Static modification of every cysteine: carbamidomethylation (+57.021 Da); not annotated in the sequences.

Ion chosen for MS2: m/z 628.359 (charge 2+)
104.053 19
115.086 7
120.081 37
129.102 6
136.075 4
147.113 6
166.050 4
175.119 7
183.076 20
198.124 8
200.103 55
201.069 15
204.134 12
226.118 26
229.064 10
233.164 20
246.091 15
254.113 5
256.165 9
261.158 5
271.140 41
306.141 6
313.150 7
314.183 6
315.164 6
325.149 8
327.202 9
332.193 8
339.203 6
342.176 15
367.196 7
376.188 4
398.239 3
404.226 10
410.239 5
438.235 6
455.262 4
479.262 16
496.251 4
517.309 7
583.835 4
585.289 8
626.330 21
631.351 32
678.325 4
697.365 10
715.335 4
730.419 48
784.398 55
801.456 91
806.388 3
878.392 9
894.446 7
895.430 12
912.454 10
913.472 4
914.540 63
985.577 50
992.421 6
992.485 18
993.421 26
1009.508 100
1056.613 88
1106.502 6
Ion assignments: 175.119 = y1, 183.076 = b2-NH3, 200.103 = b2, 254.113 = b3-NH3, 256.165 = internal-AAL, 271.140 = b3, 314.183 = a4, 315.164 = internal-NIS, 325.149 = b4-NH3, 327.202 = internal-VNI, 342.176 = b4, 398.239 = internal-LAVN, 404.226 = y4, 438.235 = b5-NH3, 455.262 = b5, 517.309 = y5, 583.835 = y12-H2O^2+, 631.351 = y6, 730.419 = y7, 801.456 = y8, 914.540 = y9, 985.577 = y10, 1056.613 = y11
Possible identities:
1) AQAALAVNISAAR (confidence 0.99)
Elemental formula: C53H94N18O17 | Order not fixed by the main ion series: A1-Q2, S10-A12

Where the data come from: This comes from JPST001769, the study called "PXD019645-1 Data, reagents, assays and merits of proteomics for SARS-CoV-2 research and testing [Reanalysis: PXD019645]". The digestion used trypsin. Acquisition instrument: Orbitrap Fusion Lumos.